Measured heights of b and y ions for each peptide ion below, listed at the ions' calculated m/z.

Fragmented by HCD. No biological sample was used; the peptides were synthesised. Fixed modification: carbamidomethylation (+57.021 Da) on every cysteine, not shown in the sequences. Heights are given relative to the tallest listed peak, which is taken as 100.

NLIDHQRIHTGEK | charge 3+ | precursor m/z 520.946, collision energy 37
147.11 [48] = y1+,
228.13 [45] = b2+,
333.18 [29] = y3+,
341.22 [9] = b3+,
434.22 [54] = y4+,
439.24 [6] = b7++,
484.77 [17] = y8++,
553.30 [100] = y9++,
571.28 [23] = y5+,
593.30 [14] = b5+,
610.81 [68] = y10++,
667.35 [93] = y11++,
684.37 [8] = y6+,
721.36 [4] = b6+,
723.89 [16] = y12++,
840.47 [15] = y7+,
968.53 [19] = y8+

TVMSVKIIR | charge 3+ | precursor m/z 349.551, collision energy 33
175.12 [62] = y1+,
201.12 [14] = b2+,
265.19 [15] = y4++,
288.20 [28] = y2+,
314.73 [9] = y5++,
358.24 [28] = y6++,
401.29 [69] = y3+,
423.77 [32] = y7++,
473.30 [5] = y8++,
529.38 [97] = y4+,
628.45 [39] = y5+,
715.48 [100] = y6+,
846.52 [12] = y7+

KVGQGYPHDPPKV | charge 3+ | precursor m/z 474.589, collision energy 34
118.09 [13] = y1+,
228.17 [5] = b2+,
246.18 [9] = y2+,
343.23 [16] = y3+,
346.69 [1] = y6++,
395.22 [5] = y7++,
413.25 [1] = b4+,
434.23 [8] = b8++,
440.29 [100] = y4+,
470.27 [6] = b5+,
491.74 [54] = b9++,
540.27 [20] = b10++,
555.31 [4] = y5+,
588.79 [3] = b11++,
597.80 [5] = y11++,
633.34 [16] = b6+,
647.33 [2] = y12++,
652.84 [2] = b12++,
692.37 [3] = y6+,
730.39 [4] = b7+,
789.43 [14] = y7+,
867.45 [2] = b8+,
952.49 [1] = y8+,
982.47 [9] = b9+,
1009.51 [5] = y9+

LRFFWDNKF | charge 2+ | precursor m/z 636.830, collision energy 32
166.09 [17] = y1+,
270.19 [12] = b2+,
294.18 [16] = y2+,
408.22 [10] = y3+,
417.26 [8] = b3+,
523.25 [4] = y4+,
554.29 [3] = b8++,
564.33 [30] = b4+,
750.41 [31] = b5+,
865.44 [100] = b6+,
979.48 [51] = b7+,
1107.57 [7] = b8+

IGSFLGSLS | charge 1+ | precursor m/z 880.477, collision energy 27
171.11 [10] = b2+,
258.14 [32] = b3+,
363.19 [8] = y4+,
405.21 [100] = b4+,
476.27 [38] = y5+,
518.30 [54] = b5+,
575.32 [16] = b6+,
623.34 [24] = y6+,
662.35 [40] = b7+,
710.37 [15] = y7+,
767.39 [9] = y8+,
775.43 [53] = b8+

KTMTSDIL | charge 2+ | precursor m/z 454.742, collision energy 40
132.10 [100] = y1+,
230.15 [8] = b2+,
245.19 [6] = y2+,
361.19 [9] = b3+,
389.19 [4] = b7++,
462.24 [5] = b4+,
549.27 [5] = b5+,
664.30 [69] = b6+,
777.38 [4] = b7+

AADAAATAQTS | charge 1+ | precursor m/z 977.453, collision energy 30
258.11 [36] = b3+,
329.15 [66] = b4+,
335.16 [12] = y3+,
400.18 [100] = b5+,
471.22 [84] = b6+,
507.24 [8] = y5+,
572.27 [65] = b7+,
578.28 [15] = y6+,
643.30 [35] = b8+,
771.36 [13] = b9+,
872.41 [10] = b10+

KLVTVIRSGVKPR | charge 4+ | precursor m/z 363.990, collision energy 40
136.59 [6] = y2++,
167.12 [4] = y4+++,
175.12 [88] = y1+,
242.19 [8] = b2+,
272.17 [100] = y2+,
341.25 [6] = b3+,
400.27 [16] = y3+,
442.30 [2] = b4+,
456.79 [31] = y8++,
499.34 [2] = y4+,
506.32 [33] = y9++,
556.36 [8] = y5+,
556.85 [94] = y10++,
606.38 [26] = y11++,
643.39 [22] = y6+,
897.59 [10] = b8+

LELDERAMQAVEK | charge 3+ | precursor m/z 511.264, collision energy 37
147.11 [87] = y1+,
243.13 [90] = b2+,
276.16 [73] = y2+,
375.22 [23] = y3+,
446.26 [17] = y4+,
466.75 [11] = y8++,
531.27 [100] = y9++,
574.32 [7] = y5+,
588.79 [26] = y10++,
645.33 [76] = y11++,
705.36 [5] = y6+,
709.85 [50] = y12++,
776.40 [7] = y7+,
1061.54 [4] = y9+,
1176.57 [7] = y10+

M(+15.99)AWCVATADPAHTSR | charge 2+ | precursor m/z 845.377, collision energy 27
175.12 [2] = y1+,
219.08 [12] = b2+,
262.15 [3] = y2+,
363.20 [11] = y3+,
405.16 [51] = b3+,
500.26 [7] = y4+,
563.29 [2] = y11++,
565.19 [18] = b4+,
643.30 [7] = y12++,
664.26 [16] = b5+,
668.35 [100] = y6+,
735.30 [11] = b6+,
736.34 [33] = y13++,
771.86 [3] = y14++,
783.37 [26] = y7+,
854.41 [25] = y8+,
907.38 [2] = b8+,
955.46 [47] = y9+,
1022.41 [9] = b9+,
1026.50 [91] = y10+,
1125.56 [32] = y11+,
1285.60 [41] = y12+,
1327.56 [2] = b12+,
1428.60 [3] = b13+,
1471.67 [8] = y13+

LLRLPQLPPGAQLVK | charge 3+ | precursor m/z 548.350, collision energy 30
147.11 [6] = y1+,
227.18 [2] = b2+,
297.21 [7] = b5++,
356.72 [15] = y7++,
361.24 [34] = b6++,
383.28 [2] = b3+,
405.25 [100] = y8++,
417.78 [12] = b7++,
466.31 [4] = b8++,
496.36 [6] = b4+,
593.41 [1] = b5+,
615.38 [6] = y6+,
708.94 [1] = y13++,
712.44 [63] = y7+,
721.47 [53] = b6+,
809.49 [78] = y8+,
834.56 [57] = b7+,
922.57 [3] = y9+

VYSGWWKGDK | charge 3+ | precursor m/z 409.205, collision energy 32
147.11 [36] = y1+,
262.14 [9] = y2+,
263.14 [10] = b2+,
317.17 [4] = y5++,
319.16 [78] = y3+,
410.21 [22] = y6++,
438.72 [32] = y7++,
447.26 [61] = y4+,
482.24 [49] = y8++,
482.74 [26] = b8++,
540.25 [1] = b9++,
563.77 [9] = y9++,
633.34 [100] = y5+,
819.41 [22] = y6+,
876.44 [44] = y7+,
963.47 [38] = y8+,
964.47 [20] = b8+

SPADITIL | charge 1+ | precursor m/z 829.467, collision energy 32
185.09 [12] = b2+,
245.19 [3] = y2+,
256.13 [14] = b3+,
371.16 [100] = b4+,
484.24 [30] = b5+,
585.29 [22] = b6+,
698.37 [6] = b7+

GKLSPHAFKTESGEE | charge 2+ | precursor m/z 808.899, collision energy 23
148.06 [3] = y1+,
186.12 [12] = b2+,
299.21 [8] = b3+,
386.24 [37] = b4+,
421.16 [15] = y4+,
550.20 [5] = y5+,
567.76 [3] = y10++,
598.82 [9] = b11++,
616.28 [6] = y11++,
620.35 [13] = b6+,
642.34 [19] = b12++,
651.25 [11] = y6+,
659.80 [10] = y12++,
670.85 [11] = b13++,
691.39 [13] = b7+,
716.34 [26] = y13++,
735.37 [100] = b14++,
779.34 [16] = y7+,
838.46 [13] = b8+,
926.41 [12] = y8+,
966.55 [9] = b9+,
997.45 [15] = y9+,
1067.60 [5] = b10+,
1134.51 [6] = y10+,
1196.64 [10] = b11+,
1231.56 [36] = y11+,
1318.59 [14] = y12+